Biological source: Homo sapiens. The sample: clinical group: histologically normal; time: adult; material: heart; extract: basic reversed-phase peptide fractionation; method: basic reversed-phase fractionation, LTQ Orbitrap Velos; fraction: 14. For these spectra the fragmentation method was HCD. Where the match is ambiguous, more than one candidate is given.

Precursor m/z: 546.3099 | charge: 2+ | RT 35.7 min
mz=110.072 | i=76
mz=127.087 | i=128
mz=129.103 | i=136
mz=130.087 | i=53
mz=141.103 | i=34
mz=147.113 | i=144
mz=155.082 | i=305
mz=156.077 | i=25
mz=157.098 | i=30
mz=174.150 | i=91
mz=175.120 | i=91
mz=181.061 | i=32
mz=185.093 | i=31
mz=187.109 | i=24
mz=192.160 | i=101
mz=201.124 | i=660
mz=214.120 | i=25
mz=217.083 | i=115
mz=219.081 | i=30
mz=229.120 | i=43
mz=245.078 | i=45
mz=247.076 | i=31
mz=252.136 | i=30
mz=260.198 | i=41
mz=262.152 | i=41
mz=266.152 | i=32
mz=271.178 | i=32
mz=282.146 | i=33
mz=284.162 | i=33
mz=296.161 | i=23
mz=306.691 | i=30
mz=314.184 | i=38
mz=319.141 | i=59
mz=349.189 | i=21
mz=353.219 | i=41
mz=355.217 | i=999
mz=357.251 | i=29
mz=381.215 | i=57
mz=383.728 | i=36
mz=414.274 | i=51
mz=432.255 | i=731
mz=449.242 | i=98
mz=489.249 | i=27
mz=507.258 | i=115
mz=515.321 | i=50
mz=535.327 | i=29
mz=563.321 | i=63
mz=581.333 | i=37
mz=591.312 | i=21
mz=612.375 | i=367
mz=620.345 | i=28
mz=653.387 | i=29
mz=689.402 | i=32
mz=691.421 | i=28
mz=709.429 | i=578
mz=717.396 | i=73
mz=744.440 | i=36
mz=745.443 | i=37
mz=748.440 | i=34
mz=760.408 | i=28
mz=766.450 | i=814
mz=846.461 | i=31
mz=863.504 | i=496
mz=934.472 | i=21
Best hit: DIPGPPTGPIK
Match probability: 99%
Not ruled out: none close
Precursor error: +2.7 ppm; Intensity explained: 78%; Cleavages seen: 9 of 10; Protein's organism: Homo sapiens; Neutral mass: 1090.605 Da
Peak labels: 127.087 -> int. PG-CO, 129.103 -> y1-H2O, 130.087 -> y1-NH3, 147.113 -> y1, 155.082 -> int. PG, 201.124 -> a2, 229.120 -> b2, 252.136 -> int. PGP, 260.198 -> y2, 296.161 -> int. PPT, 306.691 -> y6^2+, 349.189 -> int. PGPP, 355.217 -> y7^2+, 357.251 -> y3, 383.728 -> y8^2+, 414.274 -> y4, 432.255 -> y9^2+, 507.258 -> int. PGPPTG, 515.321 -> y5, 563.321 -> int. PPTGPI, 612.375 -> y6, 691.421 -> y7-H2O, 709.429 -> y7, 748.440 -> y8-H2O, 766.450 -> y8, 863.504 -> y9